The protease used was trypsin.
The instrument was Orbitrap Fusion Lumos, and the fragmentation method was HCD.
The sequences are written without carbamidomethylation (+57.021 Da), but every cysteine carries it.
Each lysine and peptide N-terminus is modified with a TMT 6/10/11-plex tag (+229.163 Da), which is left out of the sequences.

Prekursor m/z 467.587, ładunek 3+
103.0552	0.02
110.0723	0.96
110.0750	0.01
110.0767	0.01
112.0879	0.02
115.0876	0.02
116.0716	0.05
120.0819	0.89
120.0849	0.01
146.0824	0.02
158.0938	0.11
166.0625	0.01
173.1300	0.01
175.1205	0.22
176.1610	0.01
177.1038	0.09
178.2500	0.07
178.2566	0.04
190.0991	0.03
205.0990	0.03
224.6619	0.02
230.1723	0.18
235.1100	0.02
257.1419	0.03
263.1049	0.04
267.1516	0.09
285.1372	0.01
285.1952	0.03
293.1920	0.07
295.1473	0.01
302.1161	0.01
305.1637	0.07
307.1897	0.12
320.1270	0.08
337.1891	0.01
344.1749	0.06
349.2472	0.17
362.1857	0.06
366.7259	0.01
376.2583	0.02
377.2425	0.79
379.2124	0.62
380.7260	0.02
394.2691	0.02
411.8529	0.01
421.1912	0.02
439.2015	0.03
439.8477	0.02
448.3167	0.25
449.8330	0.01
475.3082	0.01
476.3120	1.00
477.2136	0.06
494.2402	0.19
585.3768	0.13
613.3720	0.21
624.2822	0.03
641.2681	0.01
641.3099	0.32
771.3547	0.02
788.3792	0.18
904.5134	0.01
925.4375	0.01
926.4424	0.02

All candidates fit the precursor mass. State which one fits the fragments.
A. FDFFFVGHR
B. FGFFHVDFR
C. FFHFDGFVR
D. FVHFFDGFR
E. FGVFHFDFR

D fits best. For the b and y ions, the match counts are 2 for A, 2 for B, 2 for C, 11 for D and 2 for E.

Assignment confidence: 0.99
Peak assignments: 110.0723 immonium H | 112.0879 immonium R-NH3 | 120.0819 immonium F | 158.0938 y1-NH3 | 175.1205 y1 | 177.1038 int GF-CO | 205.0990 int GF | 230.1723 whole tag | 235.1100 int FD-CO | 257.1419 int HF-CO | 263.1049 int FD | 267.1516 int FF-CO | 285.1372 int HF | 295.1473 int FF | 305.1637 y2-NH3 | 307.1897 b3++ | 320.1270 int FDG | 349.2472 a1 | 362.1857 y3-NH3 | 377.2425 b1 | 379.2124 y3 | 380.7260 b4++ | 448.3167 a2 | 476.3120 b2 | 477.2136 y4-NH3 | 494.2402 y4 | 585.3768 a3 | 613.3720 b3 | 624.2822 y5-NH3 | 641.3099 y5 | 771.3547 y6-NH3 | 788.3792 y6 | 925.4375 y7